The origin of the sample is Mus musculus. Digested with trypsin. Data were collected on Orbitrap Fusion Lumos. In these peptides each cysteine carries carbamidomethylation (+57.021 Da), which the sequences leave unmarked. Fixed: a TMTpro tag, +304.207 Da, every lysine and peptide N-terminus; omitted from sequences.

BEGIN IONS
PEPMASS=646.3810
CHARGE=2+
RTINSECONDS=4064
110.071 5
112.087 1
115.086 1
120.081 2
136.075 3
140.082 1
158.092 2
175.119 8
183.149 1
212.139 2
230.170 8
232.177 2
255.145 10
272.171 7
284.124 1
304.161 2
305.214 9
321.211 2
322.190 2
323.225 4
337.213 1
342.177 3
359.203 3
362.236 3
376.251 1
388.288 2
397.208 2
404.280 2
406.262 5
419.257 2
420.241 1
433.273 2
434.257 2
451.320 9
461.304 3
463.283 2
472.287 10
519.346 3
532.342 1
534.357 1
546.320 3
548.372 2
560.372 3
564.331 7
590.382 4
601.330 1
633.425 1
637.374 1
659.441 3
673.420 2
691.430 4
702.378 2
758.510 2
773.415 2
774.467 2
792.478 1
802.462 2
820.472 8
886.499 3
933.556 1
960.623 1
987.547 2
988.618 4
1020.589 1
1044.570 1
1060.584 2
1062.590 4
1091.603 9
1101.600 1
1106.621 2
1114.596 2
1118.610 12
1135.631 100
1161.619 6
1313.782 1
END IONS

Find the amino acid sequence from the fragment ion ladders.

The precursor ion at m/z 646.3810 carries charge 2+, so its neutral mass is 1290.747 Da.

The y ions, taken from the C-terminus, build up from water plus a proton (19.018):
y1 175.119: +156.101 = R
y2 272.171: +97.052 = P
y3 359.203: +87.032 = S
y4 472.287: +113.084 = L/I
y5 601.330: +129.043 = E
y6 702.378: +101.048 = T
y7 773.415: +71.037 = A
y8 886.499: +113.084 = L/I
Step from the final y ion to the whole peptide (MH+): 405.26 = T with the terminal +304.21

b series, read from the N-terminus, beginning at a proton (1.007):
b1 406.262: +405.255 = T with the terminal +304.21
b2 519.346: +113.084 = L/I
b3 590.382: +71.036 = A
b4 691.430: +101.048 = T
b5 820.472: +129.042 = E
b6 933.556: +113.084 = L/I
b7 1020.589: +87.033 = S
Spacing between the final b ion and MH+ minus water: 253.16 = perhaps P + R (order unknown)

Assigned peptide TLATELSPR, theoretical mass 1290.747 Da. The mass differences alone cannot distinguish L from I.

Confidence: 99%
Assignments:
y1	175.119
y2	272.171
y3	359.203
y4	472.287
y5	601.330
y6	702.378
y7	773.415
y8	886.499
b1	406.262
b2	519.346
b3	590.382
b4	691.430
b5	820.472
b6	933.556
b7	1020.589
y1-NH3	158.092
y2-NH3	255.145
y3-NH3	342.177
b4-H2O	673.420
b5-H2O	802.462
a5	792.478
parent-H2O++	637.374
imm R-NH3	112.087
whole tag	305.214